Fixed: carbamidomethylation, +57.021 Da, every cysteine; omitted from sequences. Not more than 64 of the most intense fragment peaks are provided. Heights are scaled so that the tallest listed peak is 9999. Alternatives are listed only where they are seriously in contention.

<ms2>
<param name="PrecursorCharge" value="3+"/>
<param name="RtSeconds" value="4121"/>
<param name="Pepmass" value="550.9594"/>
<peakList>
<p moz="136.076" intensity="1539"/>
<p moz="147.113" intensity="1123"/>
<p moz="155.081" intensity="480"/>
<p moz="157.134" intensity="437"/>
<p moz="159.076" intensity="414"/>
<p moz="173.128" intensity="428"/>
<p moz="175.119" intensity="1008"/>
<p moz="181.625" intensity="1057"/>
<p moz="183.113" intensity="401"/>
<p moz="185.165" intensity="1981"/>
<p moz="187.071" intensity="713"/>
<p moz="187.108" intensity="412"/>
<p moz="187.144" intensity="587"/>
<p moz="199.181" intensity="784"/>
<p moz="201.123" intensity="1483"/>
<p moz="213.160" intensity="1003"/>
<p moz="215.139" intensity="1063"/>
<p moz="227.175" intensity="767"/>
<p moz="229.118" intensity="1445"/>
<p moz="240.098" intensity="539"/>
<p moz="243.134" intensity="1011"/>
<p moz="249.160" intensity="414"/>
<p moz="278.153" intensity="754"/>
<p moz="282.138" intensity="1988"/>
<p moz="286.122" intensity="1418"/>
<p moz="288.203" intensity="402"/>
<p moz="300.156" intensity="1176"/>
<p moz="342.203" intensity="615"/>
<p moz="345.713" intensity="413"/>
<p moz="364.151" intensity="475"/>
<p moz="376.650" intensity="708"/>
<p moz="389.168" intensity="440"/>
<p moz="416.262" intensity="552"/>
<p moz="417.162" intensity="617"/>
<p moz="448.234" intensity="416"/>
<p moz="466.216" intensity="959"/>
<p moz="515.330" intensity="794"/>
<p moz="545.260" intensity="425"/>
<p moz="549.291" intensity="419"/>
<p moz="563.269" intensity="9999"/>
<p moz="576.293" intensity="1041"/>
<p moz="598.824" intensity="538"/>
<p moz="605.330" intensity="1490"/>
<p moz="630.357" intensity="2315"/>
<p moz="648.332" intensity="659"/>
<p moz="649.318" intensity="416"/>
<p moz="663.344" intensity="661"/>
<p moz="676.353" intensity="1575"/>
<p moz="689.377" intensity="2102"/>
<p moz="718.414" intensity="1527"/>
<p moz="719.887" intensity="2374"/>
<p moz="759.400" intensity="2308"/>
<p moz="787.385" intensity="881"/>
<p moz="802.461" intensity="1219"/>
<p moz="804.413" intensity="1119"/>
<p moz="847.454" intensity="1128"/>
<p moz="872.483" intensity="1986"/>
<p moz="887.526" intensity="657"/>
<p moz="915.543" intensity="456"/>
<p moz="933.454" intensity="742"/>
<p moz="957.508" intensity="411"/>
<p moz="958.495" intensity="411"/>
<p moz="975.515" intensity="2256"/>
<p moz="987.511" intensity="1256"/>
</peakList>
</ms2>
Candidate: LKAEYLEQLPGMMK (99%)
Chemical formula: C74H123N17O21S2
Calculated monoisotopic mass: 1649.8521 Da
Error: +2.6 ppm
Explained intensity: 43%
Bonds covered: 8 of 13
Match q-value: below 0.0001
Precursor neutral mass: 1649.856 Da
Order taken from the database: L1-Y5, G11-M12
Ions assigned: [(136.08, "imm Y"), (147.11, "y(1)"), (278.15, "y(2)"), (282.14, "y(5)^2"), (286.12, "internal-PGM"), (364.15, "internal-AEY"), (417.16, "internal-PGMM"), (466.22, "y(4)"), (563.27, "y(5)"), (605.33, "b(5)"), (676.35, "y(6)"), (718.41, "b(6)"), (787.39, "y(7)-NH3"), (804.41, "y(7)"), (847.45, "b(7)"), (933.45, "y(8)"), (957.51, "b(8)-H2O"), (958.50, "b(8)-NH3"), (975.52, "b(8)")]
Looks chimeric with: LDLEDVQLR [z=2] - y(1) 175.12, b(2) 229.12, y(2) 288.20, b(3) 342.20, y(3) 416.26, y(4) 515.33, y(5) 630.36, y(6) 759.40, y(7) 872.48, y(8) 987.51

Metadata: Origin (species): Cricetulus griseus. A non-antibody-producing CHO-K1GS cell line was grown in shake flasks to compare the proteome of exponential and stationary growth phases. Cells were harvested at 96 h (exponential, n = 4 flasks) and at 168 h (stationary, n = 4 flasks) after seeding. Sample details: strain: CHO-K1GS (non-antibody producing); material: cell pellet; medium: CD FortiCHO with 4 mM L-glutamine; treatment: cycloheximide before harvest; dose: 100 µg/ml for 5 min; time: 96 h (exponential phase). Proteolysis was carried out with trypsin. Tandem mass spectra were obtained on Orbitrap Eclipse by means of HCD fragmentation.